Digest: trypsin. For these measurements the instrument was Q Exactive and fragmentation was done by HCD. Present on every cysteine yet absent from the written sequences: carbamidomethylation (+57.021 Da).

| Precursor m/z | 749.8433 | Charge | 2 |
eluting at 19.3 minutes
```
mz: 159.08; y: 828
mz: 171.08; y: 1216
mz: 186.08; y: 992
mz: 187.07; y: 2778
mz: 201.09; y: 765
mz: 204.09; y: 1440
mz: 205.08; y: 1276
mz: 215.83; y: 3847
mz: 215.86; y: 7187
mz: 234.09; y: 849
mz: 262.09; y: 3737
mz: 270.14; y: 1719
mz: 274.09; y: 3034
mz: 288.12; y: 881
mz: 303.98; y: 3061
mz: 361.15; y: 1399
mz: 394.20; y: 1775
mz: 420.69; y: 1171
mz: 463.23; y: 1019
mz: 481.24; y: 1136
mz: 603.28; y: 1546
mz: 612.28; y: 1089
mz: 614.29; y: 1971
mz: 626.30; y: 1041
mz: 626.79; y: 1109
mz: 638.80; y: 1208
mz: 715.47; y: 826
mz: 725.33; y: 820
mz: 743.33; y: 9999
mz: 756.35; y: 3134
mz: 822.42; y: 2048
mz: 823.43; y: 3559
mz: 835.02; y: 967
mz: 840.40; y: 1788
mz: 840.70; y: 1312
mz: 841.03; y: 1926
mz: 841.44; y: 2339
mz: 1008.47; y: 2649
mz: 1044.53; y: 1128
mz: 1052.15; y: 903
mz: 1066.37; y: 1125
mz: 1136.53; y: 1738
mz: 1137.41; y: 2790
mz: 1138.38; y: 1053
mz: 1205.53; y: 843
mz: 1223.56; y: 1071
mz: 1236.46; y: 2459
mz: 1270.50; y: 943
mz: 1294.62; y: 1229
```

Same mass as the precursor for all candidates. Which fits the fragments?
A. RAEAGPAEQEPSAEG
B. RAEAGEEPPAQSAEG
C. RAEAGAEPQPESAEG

B
Compare the matched b and y ions: 5 for A, 9 for B and 5 for C.

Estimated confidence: confident
Identified fragments: 187.07 (y2-18), 205.08 (y2), 288.12 (internal SAE), 394.20 (internal PPAQ), 420.69 (b8^2), 481.24 (internal PPAQS), 603.28 (b12-18^2), 612.28 (b12^2), 614.29 (b6), 638.80 (b13-18^2), 743.33 (b7), 756.35 (y8), 1008.47 (b10), 1136.53 (b11), 1205.53 (b12-18), 1223.56 (b12)